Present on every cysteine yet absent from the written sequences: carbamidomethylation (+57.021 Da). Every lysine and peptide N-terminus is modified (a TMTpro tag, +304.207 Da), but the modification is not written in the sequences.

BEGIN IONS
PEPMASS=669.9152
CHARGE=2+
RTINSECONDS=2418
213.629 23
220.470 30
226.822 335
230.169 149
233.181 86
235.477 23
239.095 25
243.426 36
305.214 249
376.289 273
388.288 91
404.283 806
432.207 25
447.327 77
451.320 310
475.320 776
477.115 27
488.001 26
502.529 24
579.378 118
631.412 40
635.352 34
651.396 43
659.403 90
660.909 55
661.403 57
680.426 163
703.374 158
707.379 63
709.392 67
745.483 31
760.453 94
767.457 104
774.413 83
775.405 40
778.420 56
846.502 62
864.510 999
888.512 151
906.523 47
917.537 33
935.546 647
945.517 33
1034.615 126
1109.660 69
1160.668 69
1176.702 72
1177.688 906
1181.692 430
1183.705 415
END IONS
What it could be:
1) VAPSTQK - 0.99
PTMs: only the fixed ones
Monoisotopic mass: 1337.8164 Da
Backbone bonds with an ion: 6 of 6
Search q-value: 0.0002
Precursor neutral mass: 1337.816 Da
Annotation: 305.214: tag ion, 376.289: a1, 404.283: b1, 447.327: a2, 451.320: y1, 475.320: b2, 579.378: y2, 631.412: a4, 659.403: b4, 660.909: precursor-18^2, 661.403: precursor-17^2, 680.426: y3, 760.453: b5, 767.457: y4, 846.502: y5-18, 864.510: y5, 888.512: b6, 917.537: y6-18, 935.546: y6

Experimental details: enzyme=trypsin. Instrument = Orbitrap Fusion Lumos.